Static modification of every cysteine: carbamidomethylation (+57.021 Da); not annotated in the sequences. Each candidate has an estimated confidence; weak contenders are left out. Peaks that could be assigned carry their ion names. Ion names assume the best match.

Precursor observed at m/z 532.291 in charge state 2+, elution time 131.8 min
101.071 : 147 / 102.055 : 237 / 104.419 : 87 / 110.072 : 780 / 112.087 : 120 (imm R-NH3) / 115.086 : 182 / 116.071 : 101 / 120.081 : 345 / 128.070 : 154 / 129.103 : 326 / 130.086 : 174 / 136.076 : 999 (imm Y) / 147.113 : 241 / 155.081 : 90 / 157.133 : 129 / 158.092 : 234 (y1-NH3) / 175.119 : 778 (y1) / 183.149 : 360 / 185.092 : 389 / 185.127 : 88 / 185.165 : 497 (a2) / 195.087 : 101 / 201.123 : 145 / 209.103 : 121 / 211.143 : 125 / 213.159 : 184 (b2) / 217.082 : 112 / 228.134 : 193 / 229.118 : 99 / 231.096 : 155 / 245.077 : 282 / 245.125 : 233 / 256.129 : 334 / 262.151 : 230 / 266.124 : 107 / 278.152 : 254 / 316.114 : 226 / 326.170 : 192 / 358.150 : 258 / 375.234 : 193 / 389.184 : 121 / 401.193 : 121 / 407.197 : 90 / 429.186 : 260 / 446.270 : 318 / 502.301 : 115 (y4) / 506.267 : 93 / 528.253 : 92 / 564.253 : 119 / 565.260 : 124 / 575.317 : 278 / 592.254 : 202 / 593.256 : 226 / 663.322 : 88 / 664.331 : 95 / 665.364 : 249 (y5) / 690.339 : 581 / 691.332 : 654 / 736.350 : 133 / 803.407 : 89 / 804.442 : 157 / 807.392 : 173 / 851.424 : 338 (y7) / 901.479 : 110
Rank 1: VLADYVIDR (moderate, 80%) or FLLDELASR (very weak, 5%)
More than one peptide fits the precursor and some of the fragments.
Precursor neutral mass: 1062.567 Da

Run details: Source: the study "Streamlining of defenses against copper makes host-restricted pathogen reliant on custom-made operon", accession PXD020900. Sampled organism(s): Bordetella bronchiseptica. The study examines how Bordetella species cope with copper excess. Bacteria grown in Stainer-Scholte medium with or without 2 mM CuSO4 were analysed by shotgun proteomics of soluble and insoluble fractions to find copper-induced proteins. Experimental condition: material: cells; medium: Stainer-Scholte medium. Digestion enzyme: trypsin. Measured on Q Exactive.